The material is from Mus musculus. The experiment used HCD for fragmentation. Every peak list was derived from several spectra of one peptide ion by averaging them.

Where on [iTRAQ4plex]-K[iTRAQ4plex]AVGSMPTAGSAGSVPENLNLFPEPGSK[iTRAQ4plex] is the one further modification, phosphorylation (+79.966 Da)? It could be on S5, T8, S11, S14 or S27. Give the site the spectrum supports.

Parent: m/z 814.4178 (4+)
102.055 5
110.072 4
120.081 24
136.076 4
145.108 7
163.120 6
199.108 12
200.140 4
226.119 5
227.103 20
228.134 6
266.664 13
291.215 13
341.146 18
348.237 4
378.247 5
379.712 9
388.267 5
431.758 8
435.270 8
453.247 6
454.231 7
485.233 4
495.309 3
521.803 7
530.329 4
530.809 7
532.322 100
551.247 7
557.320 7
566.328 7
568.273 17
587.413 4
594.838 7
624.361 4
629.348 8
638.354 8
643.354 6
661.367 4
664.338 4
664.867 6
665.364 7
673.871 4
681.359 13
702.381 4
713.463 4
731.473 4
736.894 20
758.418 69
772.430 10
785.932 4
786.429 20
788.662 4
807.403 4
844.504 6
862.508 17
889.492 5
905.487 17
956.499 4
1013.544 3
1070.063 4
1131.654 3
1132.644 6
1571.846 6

The assignment to S14 agrees with b11++ at 638.354, b12++ at 673.871 and b13++ at 702.381, while the assignment to S11 does not. S14 fits b9++ at 566.328, b10++ at 594.838 and b11++ at 638.354; the alternative, T8, fails to. b6++ at 431.758, b11++ at 638.354 and b6 at 862.508: consistent with S14, not with S5. S14 is the modified position, so the peptide reads [iTRAQ4plex]-K[iTRAQ4plex]AVGSMPTAGSAGS[Phospho]VPENLNLFPEPGSK[iTRAQ4plex].

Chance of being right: 0.85
Competing matches: [iTRAQ4plex]-K[iTRAQ4plex]AVGSMPTAGS[Phospho]AGSVPENLNLFPEPGSK[iTRAQ4plex] - 0.15
Annotated peaks for the first candidate: 102.055 [immonium E] | 120.081 [immonium F] | 145.108 [intact tag] | 199.108 [int PT] | 200.140 [int NL-CO] | 227.103 [int PE] | 228.134 [int NL] | 266.664 [y4++] | 291.215 [y1] | 341.146 [int PEN] | 378.247 [y2] | 379.712 [y6++] | 431.758 [b6++] | 435.270 [y3] | 453.247 [y7++] | 454.231 [int PENL] | 485.233 [int PTAGSA] | 521.803 [b8-H2O++] | 530.809 [b8++] | 532.322 [y4] | 557.320 [b9-H2O++] | 566.328 [b9++] | 568.273 [int PENLN] | 587.413 [b3] | 594.838 [b10++] | 629.348 [b11-H2O++] | 638.354 [b11++] | 643.354 [y5-H2O] | 661.367 [y5] | 664.867 [b12-H2O++] | 665.364 [b12-NH3++] | 673.871 [b12++] | 681.359 [int PENLNL] | 702.381 [b13++] | 713.463 [b5-H2O] | 731.473 [b5] | 736.894 [b14-H3PO4++] | 758.418 [y6] | 786.429 [b15-H3PO4++] | 844.504 [b6-H2O] | 862.508 [b6] | 905.487 [y7] | 956.499 [b18-H3PO4++] | 1070.063 [b20-H3PO4++] | 1131.654 [b9] | 1571.846 [b15-H3PO4]